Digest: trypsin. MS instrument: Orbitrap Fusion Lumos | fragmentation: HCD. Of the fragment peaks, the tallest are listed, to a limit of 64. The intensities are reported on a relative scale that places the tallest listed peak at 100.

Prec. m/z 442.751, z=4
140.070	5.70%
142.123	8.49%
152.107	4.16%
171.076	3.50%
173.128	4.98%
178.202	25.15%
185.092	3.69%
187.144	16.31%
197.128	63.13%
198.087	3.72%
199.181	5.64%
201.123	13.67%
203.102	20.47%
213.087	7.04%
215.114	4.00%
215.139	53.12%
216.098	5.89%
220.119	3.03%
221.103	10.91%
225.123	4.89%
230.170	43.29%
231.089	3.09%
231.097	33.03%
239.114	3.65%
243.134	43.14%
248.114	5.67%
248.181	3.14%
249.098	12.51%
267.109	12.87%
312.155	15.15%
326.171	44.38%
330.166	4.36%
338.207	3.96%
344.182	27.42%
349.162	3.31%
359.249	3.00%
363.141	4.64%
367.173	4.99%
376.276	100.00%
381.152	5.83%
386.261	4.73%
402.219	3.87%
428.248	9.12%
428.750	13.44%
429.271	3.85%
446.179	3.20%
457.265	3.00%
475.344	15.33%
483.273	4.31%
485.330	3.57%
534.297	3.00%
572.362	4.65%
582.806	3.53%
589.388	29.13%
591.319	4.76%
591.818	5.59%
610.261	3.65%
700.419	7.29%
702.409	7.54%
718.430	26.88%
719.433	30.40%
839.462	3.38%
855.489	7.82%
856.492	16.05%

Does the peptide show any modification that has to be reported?
Reportable modification: yes; a TMT 6/10/11-plex tag on K13.

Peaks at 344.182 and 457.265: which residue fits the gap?
A gap of 113.083 fits leucine or isoleucine (L/I), residue mass 113.084.

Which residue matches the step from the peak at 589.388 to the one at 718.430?
They sit 129.042 apart, and that matches glutamate (E) (residue mass 129.043).

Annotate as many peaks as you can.
mz,ion
376.276,y1
475.344,y2
589.388,y3
718.430,y4
855.489,y5
428.248,y5^2
215.139,b2
344.182,b3
457.265,b4
359.249,y1-NH3
572.362,y3-NH3
700.419,y4-H2O
483.273,y6-H2O^2
197.128,b2-H2O
326.171,b3-H2O
187.144,a2
429.271,a4
198.087,internal NT-H2O
203.102,internal TE-CO
213.087,internal TE-H2O
216.098,internal NT
225.123,internal EI-H2O
231.097,internal TE
239.114,internal HE-CO
243.134,internal EI
249.098,internal HE-H2O
267.109,internal HE
349.162,internal TQH-H2O
363.141,internal HEN-H2O
367.173,internal TQH
381.152,internal HEN
230.170,intact tag

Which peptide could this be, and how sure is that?
#1 LTEIINTQHENVK[TMT6plex]: 0.99

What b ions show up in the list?
b2, b3 and b4.